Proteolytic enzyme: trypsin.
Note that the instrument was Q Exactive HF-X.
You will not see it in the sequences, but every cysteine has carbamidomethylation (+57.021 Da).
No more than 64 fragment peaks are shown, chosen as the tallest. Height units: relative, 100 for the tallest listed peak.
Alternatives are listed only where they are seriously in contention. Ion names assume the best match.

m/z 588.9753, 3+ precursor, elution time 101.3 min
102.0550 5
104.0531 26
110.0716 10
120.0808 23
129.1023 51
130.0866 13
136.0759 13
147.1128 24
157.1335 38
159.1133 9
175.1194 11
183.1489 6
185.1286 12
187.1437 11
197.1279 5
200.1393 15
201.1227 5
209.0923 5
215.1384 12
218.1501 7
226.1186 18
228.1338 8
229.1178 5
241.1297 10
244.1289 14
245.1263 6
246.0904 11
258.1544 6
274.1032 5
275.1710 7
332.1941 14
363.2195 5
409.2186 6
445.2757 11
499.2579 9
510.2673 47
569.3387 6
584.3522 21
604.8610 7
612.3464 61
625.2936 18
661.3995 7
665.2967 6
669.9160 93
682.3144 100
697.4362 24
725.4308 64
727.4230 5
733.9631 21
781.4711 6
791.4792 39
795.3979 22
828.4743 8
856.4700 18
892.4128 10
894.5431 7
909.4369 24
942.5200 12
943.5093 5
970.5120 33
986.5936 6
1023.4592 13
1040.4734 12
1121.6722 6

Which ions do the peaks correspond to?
[(682.3144, "y6"), (725.4308, "b7"), (612.3464, "b6"), (510.2673, "y4"), (970.5120, "b9"), (104.0531, "immonium M"), (909.4369, "y8"), (697.4362, "a7"), (120.0808, "immonium F"), (795.3979, "y7"), (584.3522, "a6"), (856.4700, "b8"), (625.2936, "y5"), (200.1393, "NI-CO internal"), (1023.4592, "y9-NH3"), (942.5200, "a9"), (1040.4734, "y9"), (175.1194, "y1"), (246.0904, "MN internal"), (892.4128, "y8-NH3"), (241.1297, "b2-NH3"), (499.2579, "b5"), (828.4743, "a8"), (228.1338, "NI internal"), (665.2967, "y6-NH3"), (258.1544, "b2"), (245.1263, "y2-NH3"), (409.2186, "y3"), (274.1032, "GDT internal"), (201.1227, "SL internal"), (363.2195, "b7++")]

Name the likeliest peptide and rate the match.
TRPGSLIMNIGDTFSR
Certainty: 0.99

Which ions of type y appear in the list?
y1, y3, y4, y5, y6, y7, y8 and y9.

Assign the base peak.
The ion y6 accounts for m/z 682.3144: the last 6 residues (GDTFSR), charge 1+.

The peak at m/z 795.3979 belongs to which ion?
The ion y7 accounts for m/z 795.3979: the last 7 residues (IGDTFSR), charge 1+.